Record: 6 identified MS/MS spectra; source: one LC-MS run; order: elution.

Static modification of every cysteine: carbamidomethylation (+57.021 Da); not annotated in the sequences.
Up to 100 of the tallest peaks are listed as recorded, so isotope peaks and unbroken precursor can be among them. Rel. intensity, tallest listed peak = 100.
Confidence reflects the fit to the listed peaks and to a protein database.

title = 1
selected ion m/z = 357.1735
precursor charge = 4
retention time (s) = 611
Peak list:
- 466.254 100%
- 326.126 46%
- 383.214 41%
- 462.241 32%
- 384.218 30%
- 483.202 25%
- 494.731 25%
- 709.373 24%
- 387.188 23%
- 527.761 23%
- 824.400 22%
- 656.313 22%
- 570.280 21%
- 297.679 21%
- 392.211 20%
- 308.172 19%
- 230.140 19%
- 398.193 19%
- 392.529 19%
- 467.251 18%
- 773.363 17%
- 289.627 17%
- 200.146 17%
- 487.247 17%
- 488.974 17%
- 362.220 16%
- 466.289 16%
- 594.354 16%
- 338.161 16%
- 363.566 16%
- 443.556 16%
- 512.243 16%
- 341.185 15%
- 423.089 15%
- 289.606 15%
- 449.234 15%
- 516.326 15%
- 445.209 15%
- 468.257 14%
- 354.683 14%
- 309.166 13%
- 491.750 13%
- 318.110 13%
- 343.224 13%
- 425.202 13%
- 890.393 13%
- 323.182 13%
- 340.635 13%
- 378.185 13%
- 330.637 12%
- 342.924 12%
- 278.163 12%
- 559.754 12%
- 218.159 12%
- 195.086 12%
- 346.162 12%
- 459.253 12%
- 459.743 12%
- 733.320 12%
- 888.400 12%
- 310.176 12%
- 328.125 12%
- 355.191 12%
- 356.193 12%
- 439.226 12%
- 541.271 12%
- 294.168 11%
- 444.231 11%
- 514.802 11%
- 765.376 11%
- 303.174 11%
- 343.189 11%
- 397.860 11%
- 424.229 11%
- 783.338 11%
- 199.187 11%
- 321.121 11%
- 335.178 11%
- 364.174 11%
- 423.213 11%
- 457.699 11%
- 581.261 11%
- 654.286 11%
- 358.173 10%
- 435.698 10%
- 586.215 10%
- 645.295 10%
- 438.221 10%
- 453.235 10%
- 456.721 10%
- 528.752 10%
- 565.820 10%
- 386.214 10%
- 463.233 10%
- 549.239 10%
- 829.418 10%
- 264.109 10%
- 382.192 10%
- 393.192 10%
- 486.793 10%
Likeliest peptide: LGHMVDDKM[Oxidation]HAR, probability 90%
PTMs: oxidation on M9; Calculated mass: 1424.6653 Da; Precursor mass error: -0.3 ppm; Cleavages seen: 4 of 11; Stretches of unproven order: L1-H3, M4-V5, D7-M9, H10-R12
What each peak is:
mz,ion
308.172,b_3
355.191,y_6-CH4SO²⁺
378.185,y_6-H2O²⁺
383.214,y_3
387.188,y_6²⁺
435.698,y_7-H2O²⁺
466.254,y_4-CH4SO
527.761,y_9-CH4SO²⁺
559.754,y_9²⁺
709.373,y_6-CH4SO
773.363,y_6
824.400,y_7-CH4SO
888.400,y_7

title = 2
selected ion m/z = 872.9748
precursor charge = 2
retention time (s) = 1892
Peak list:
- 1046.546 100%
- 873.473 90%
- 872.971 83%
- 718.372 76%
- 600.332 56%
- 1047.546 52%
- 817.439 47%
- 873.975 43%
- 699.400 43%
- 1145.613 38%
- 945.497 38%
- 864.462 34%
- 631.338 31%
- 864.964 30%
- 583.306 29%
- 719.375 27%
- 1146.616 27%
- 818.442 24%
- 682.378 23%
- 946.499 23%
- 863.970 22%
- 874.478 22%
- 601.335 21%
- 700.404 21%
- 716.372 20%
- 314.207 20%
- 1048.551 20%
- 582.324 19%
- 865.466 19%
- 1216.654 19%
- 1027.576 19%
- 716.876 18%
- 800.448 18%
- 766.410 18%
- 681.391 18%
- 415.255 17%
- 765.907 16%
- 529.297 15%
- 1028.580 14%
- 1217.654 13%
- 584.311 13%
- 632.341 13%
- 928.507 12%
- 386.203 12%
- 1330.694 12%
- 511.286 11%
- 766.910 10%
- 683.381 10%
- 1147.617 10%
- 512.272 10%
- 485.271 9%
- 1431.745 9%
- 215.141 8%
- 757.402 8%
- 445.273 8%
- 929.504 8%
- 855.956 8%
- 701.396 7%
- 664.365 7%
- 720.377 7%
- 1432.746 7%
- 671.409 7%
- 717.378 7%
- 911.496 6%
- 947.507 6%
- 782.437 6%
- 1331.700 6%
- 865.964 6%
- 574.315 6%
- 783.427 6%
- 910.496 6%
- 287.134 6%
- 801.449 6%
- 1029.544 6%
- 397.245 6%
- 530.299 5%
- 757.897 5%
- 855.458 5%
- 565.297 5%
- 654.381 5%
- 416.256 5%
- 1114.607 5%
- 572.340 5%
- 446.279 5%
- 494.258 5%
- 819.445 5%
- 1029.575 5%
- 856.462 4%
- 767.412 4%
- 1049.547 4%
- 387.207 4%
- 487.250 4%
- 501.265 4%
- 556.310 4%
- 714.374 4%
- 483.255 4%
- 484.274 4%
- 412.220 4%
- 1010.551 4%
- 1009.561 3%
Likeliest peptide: TLVTNAVTQVSGENLAK, probability 99%
PTMs: none; Calculated mass: 1743.9367 Da; Precursor mass error: -0.9 ppm; Cleavages seen: 12 of 16; Stretches of unproven order: T1-L2, N14-K17
What each peak is:
mz,ion
215.141,b_2
287.134,int TNA
314.207,b_3
386.203,int VTNA
387.207,int VTNA isotope
397.245,b_4-H2O
415.255,b_4
416.256,b_4 isotope
445.273,y_4
446.279,y_4 isotope
511.286,b_5-H2O
512.272,b_5-NH3
529.297,b_5
530.299,b_5 isotope
556.310,y_5-H2O
572.340,a_6
574.315,y_5
582.324,b_6-H2O
583.306,b_6-NH3
584.311,b_6-NH3 isotope
600.332,b_6
601.335,b_6 isotope
631.338,y_6
632.341,y_6 isotope
671.409,a_7
681.391,b_7-H2O
682.378,b_7-NH3
683.381,b_7-NH3 isotope
699.400,b_7
700.404,b_7 isotope
716.372,y_14²⁺
716.876,y_14²⁺ isotope
717.378,y_14²⁺ 2nd isotope
718.372,y_7
719.375,y_7 isotope
720.377,y_7 2nd isotope
757.402,y_15-NH3²⁺
765.907,y_15²⁺
766.410,y_15²⁺ isotope
766.910,y_15²⁺ 2nd isotope
767.412,y_15²⁺ 3rd isotope
782.437,b_8-H2O
783.427,b_8-NH3
800.448,b_8
801.449,b_8 isotope
817.439,y_8
818.442,y_8 isotope
819.445,y_8 2nd isotope
863.970,parent-H2O²⁺
864.462,parent-NH3²⁺
864.964,parent-NH3²⁺ isotope
865.466,parent-NH3²⁺ 2nd isotope
865.964,parent-NH3²⁺ 3rd isotope
872.971,parent²⁺
873.473,parent²⁺ isotope
873.975,parent²⁺ 2nd isotope
874.478,parent²⁺ 3rd isotope
910.496,b_9-H2O
911.496,b_9-H2O isotope
928.507,b_9
929.504,b_9 isotope
945.497,y_9
946.499,y_9 isotope
947.507,y_9 2nd isotope
1009.561,b_10-H2O
1010.551,b_10-NH3
1027.576,b_10
1028.580,b_10 isotope
1029.575,b_10 2nd isotope
1046.546,y_10
1047.546,y_10 isotope
1048.551,y_10 2nd isotope
1049.547,y_10 3rd isotope
1114.607,b_11
1145.613,y_11
1146.616,y_11 isotope
1147.617,y_11 2nd isotope
1216.654,y_12
1217.654,y_12 isotope
1330.694,y_13
1331.700,y_13 isotope
1431.745,y_14
1432.746,y_14 isotope

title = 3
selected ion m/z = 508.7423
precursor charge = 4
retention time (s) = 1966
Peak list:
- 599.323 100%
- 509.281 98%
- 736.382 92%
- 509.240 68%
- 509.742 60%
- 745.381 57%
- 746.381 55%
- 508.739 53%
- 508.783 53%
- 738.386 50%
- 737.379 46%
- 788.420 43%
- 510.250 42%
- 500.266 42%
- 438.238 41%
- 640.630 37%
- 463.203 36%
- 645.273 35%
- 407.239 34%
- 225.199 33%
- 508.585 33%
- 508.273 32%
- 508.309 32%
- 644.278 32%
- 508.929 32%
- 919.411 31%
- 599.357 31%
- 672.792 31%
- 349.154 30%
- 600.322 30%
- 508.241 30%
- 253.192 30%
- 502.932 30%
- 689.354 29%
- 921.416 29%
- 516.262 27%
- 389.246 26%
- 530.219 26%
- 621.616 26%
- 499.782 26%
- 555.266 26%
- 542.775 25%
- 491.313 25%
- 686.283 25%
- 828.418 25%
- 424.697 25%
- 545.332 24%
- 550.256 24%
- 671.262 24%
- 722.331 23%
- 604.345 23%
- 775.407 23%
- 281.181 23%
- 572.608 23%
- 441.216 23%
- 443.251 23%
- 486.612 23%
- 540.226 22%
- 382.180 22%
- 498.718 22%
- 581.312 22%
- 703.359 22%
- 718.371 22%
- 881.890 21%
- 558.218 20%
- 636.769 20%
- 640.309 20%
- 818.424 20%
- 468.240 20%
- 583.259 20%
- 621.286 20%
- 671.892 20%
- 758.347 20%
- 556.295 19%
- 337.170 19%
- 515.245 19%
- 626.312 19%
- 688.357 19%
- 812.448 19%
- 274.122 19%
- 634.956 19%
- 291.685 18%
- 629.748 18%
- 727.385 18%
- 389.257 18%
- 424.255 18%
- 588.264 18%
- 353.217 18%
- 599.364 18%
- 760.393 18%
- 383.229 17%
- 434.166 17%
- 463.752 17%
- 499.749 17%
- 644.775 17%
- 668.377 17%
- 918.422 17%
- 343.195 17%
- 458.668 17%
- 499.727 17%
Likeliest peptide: LGVHMDMMKEDLNEIEK, probability 90%
PTMs: none; Calculated mass: 2030.9475 Da; Precursor mass error: -3.6 ppm; Cleavages seen: 4 of 16; Stretches of unproven order: L1-G2, M5-D11, L12-K17
What each peak is:
mz,ion
407.239,b_4
500.266,y_4-H2O
508.739,parent⁴⁺
588.264,y_14³⁺
621.286,y_15³⁺
621.616,y_15³⁺ isotope
644.278,b_11²⁺
644.775,b_11²⁺ isotope
881.890,y_14²⁺

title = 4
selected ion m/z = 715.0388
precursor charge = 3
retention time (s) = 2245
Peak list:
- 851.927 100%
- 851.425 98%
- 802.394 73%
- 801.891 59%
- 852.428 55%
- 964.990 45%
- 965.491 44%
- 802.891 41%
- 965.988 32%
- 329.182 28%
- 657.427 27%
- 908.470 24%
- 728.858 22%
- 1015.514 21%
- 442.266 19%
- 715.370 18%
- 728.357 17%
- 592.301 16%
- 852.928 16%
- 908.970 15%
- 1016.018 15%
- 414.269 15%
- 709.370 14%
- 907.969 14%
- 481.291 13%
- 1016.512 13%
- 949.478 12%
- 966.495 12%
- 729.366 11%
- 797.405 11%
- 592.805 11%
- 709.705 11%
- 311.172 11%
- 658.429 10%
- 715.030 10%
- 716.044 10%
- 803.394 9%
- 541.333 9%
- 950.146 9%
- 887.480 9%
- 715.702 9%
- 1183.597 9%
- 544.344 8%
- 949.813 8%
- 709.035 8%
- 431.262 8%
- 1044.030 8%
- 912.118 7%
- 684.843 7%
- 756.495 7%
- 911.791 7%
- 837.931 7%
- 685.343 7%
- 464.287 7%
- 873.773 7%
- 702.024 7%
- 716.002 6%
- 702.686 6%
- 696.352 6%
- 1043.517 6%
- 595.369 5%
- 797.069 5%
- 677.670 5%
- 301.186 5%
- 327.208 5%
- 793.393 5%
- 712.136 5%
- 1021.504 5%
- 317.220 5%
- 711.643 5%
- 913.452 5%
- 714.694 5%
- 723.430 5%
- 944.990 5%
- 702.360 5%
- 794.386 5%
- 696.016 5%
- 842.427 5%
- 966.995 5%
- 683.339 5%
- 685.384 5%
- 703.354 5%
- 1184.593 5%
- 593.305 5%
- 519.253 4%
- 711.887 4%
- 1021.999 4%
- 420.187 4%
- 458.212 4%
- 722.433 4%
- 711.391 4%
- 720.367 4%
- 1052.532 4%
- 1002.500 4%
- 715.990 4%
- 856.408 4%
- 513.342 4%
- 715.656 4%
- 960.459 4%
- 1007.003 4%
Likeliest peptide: LTNIVFSNAPSDKEYFLGK, probability 99%
PTMs: none; Calculated mass: 2142.0997 Da; Precursor mass error: -2.4 ppm; Cleavages seen: 10 of 18; Stretches of unproven order: N8-A9, P10-Y15, L17-K19
What each peak is:
mz,ion
301.186,a_3
311.172,b_3-H2O
317.220,y_3
329.182,b_3
414.269,a_4
420.187,int FSNA
442.266,b_4
464.287,y_4
513.342,a_5
541.333,b_5
592.301,y_10²⁺
592.805,y_10²⁺ isotope
593.305,y_10²⁺ 2nd isotope
684.843,y_12²⁺
685.343,y_12²⁺ isotope
709.035,parent-H2O³⁺
709.370,parent-NH3³⁺
709.705,parent-NH3³⁺ isotope
728.357,y_13²⁺
728.858,y_13²⁺ isotope
729.366,y_13²⁺ 2nd isotope
801.891,y_14²⁺
802.394,y_14²⁺ isotope
802.891,y_14²⁺ 2nd isotope
803.394,y_14²⁺ 3rd isotope
842.427,y_15-H2O²⁺
851.425,y_15²⁺
851.927,y_15²⁺ isotope
852.428,y_15²⁺ 2nd isotope
852.928,y_15²⁺ 3rd isotope
907.969,y_16²⁺
908.470,y_16²⁺ isotope
908.970,y_16²⁺ 2nd isotope
964.990,y_17²⁺
965.491,y_17²⁺ isotope
965.988,y_17²⁺ 2nd isotope
966.495,y_17²⁺ 3rd isotope
1007.003,y_18-NH3²⁺
1015.514,y_18²⁺
1016.018,y_18²⁺ isotope
1016.512,y_18²⁺ 2nd isotope
1183.597,y_10
1184.593,y_10 isotope

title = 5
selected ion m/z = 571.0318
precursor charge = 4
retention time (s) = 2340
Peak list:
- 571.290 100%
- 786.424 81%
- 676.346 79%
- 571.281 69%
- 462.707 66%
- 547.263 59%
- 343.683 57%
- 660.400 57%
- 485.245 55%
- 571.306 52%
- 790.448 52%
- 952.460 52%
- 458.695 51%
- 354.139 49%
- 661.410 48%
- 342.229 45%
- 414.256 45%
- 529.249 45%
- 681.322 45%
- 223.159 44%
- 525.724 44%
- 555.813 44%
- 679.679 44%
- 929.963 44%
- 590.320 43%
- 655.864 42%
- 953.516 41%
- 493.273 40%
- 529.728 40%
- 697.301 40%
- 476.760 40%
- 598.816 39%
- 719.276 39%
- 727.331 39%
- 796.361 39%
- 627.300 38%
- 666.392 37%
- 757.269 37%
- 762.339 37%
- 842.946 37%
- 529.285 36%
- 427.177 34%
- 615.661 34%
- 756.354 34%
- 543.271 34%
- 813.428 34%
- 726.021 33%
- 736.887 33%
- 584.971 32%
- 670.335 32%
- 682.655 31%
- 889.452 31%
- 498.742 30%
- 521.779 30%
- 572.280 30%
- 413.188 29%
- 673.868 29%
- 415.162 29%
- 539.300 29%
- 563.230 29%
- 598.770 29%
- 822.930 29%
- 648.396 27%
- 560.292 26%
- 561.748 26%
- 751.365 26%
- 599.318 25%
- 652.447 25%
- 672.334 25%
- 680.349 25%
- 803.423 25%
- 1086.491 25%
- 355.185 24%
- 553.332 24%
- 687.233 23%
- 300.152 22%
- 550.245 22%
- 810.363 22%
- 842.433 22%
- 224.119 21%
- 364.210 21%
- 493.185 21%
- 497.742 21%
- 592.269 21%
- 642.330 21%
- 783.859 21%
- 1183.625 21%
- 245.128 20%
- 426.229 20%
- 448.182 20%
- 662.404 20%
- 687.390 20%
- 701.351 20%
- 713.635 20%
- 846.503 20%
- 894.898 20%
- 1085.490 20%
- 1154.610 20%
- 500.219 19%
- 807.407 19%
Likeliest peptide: DENTHFLDLPFYETGQVKK, probability 90%
PTMs: none; Calculated mass: 2280.1063 Da; Precursor mass error: -3.6 ppm; Cleavages seen: 5 of 18; Stretches of unproven order: D1-E2, N3-H5, F6-L9, P10-F11, Y12-E13, T14-K19
What each peak is:
mz,ion
476.760,y_8²⁺
598.816,y_10²⁺
599.318,y_10²⁺ isotope
660.400,y_6
679.679,y_17³⁺
842.946,y_14²⁺
1085.490,b_9
1086.491,b_9 isotope

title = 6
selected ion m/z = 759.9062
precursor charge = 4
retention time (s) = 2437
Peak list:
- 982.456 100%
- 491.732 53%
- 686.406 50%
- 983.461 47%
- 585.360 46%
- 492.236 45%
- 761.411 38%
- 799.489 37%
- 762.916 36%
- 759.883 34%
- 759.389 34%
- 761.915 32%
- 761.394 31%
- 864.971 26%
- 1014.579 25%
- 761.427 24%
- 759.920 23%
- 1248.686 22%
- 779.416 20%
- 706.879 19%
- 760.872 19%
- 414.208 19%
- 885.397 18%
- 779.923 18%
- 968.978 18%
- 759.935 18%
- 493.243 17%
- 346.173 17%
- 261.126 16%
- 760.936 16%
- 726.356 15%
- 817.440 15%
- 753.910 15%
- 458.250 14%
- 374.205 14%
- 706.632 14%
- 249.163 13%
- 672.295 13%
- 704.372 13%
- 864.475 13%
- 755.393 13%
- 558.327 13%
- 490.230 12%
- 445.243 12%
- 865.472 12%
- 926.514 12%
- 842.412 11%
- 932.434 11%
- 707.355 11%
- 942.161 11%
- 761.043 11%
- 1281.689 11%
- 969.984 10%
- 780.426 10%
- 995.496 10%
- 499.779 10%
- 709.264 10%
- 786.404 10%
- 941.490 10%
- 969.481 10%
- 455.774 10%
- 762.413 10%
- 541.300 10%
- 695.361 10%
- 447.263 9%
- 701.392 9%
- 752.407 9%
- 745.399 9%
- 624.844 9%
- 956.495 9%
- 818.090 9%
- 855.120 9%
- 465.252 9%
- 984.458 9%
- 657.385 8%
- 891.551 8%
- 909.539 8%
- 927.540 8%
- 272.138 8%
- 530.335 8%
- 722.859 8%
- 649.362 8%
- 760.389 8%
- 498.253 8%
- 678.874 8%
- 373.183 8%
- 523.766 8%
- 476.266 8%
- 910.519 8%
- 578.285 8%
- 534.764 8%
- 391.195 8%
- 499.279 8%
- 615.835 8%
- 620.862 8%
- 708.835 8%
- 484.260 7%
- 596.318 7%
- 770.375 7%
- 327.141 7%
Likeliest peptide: TLPYIALVTKPGVTMADLGIPDDNEHKK, probability 90%
PTMs: none; Calculated mass: 3035.6002 Da; Precursor mass error: -1.5 ppm; Cleavages seen: 9 of 27; Protein match: Uncharacterized protein (BB050_01623, A0A1G5C2L7); Stretches of unproven order: T1-L2, P3-Y4, I5-K10, P11-V13, T14-M15, A16-I20, D23-N24, E25-K28
What each peak is:
mz,ion
374.205,int LPY
445.243,int PYIA
491.732,y_8²⁺
492.236,y_8²⁺ isotope
541.300,y_4
558.327,int PYIAL
726.356,y_13²⁺
755.393,parent-H2O⁴⁺
770.375,y_6
842.412,y_15²⁺
885.397,y_7
941.490,y_26³⁺
968.978,y_18²⁺
969.481,y_18²⁺ isotope
969.984,y_18²⁺ 2nd isotope
982.456,y_8
983.461,y_8 isotope
984.458,y_8 2nd isotope
1281.689,y_24²⁺

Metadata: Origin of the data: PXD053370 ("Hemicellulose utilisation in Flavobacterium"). The sample was sourced from Flavobacterium sp. F52. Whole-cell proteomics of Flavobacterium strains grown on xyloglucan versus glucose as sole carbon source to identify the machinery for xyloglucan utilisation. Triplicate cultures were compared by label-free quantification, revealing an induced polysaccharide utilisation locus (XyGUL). The sample: strain: DSM2064 (UW101); material: whole cells; medium: minimal A medium with xyloglucan. Digestion: trypsin. Instrument of acquisition: Orbitrap Fusion.